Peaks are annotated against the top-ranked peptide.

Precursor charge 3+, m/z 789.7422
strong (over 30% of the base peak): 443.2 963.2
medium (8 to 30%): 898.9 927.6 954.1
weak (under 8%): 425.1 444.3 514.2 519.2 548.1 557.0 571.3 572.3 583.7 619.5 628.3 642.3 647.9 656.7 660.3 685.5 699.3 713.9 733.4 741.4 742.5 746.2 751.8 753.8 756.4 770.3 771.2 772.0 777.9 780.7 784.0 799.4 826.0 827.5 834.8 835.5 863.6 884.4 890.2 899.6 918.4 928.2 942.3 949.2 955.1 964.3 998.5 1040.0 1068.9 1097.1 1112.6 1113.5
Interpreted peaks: 443.2: y(5) | 514.2: y(6) +A | 571.3: y(7) +G | 642.3: y(8) +A | 699.3: y(9) +G | 884.4: y(12) +GGA | 998.5: y(14) +GG | 1112.6: y(16) +GG | 713.9: b(17)(2+) | 742.5: b(18)(2+) +G | 834.8: b(21)(2+) +GGA | 863.6: b(22)(2+) +G | 898.9: b(23)(2+) +A | 927.6: b(24)(2+) +G | 963.2: b(25)(2+) +A | 954.1: b(25)-H2O(2+) | 572.3: y(7) isotope | 1113.5: y(16) isotope
Possible peptides:
1) GK(+229.16)GAAAAAAASGAAGGGGGGAGAGAPGGGR, 0.99
Mods: a TMT 6/10/11-plex tag on K2
Molecular formula: C92[13C]4H160N35[15N]O34
Calculated mass: 2366.2002 Da
Precursor mass error: +1.9 ppm
Matched intensity: 73%
Bond coverage: 9 of 29
Species: Homo sapiens
Residues the ladder does not order: G1-A14, G19-A21, P26-R30

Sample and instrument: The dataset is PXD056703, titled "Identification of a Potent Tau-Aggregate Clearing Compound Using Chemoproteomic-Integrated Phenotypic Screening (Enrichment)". Derived from Homo sapiens. Sample conditions: strain: SH-SY5Y; material: cell lysate; extract: streptavidin enrichment of probe-labelled proteins. The proteins underwent trypsin digestion. Tandem mass spectra were obtained on Orbitrap Fusion Lumos by means of CID fragmentation. MS2 resolution: low (0.5 m/z tolerance).